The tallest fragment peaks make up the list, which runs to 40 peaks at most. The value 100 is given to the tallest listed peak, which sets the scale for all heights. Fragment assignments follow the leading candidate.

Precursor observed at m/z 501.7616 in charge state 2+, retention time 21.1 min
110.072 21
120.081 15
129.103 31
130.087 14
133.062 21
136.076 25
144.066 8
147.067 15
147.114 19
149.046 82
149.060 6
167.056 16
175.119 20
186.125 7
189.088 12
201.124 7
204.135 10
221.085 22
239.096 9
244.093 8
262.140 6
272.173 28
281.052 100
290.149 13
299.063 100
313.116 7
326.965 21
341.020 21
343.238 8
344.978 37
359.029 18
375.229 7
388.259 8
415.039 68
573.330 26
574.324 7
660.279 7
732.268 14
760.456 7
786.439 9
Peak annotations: 129.103 = y1-H2O+ | 573.330 = y5+ | 147.114 = y1+ | 130.087 = y1-NH3+ | 189.088 = a2+ | 786.439 = y7+ | 313.116 = b3-H2O+ | 375.229 = y3+ | 262.140 = y2+
Plausible peptides:
1. DTNVPTLDK | 0.90
PTMs: none
Molecular formula: C42H71N11O17
Theoretical neutral mass: 1001.5029 Da
Error: +5.7 ppm
Measured neutral mass: 1001.509 Da

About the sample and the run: Species of origin: Saccharomyces cerevisiae. Experimental condition: material: mitochondria; genotype: fmp40 deletion; method: Orbitrap Exploris 480, DDA positive mode. Proteolysis: trypsin. The fragmentation method was HCD.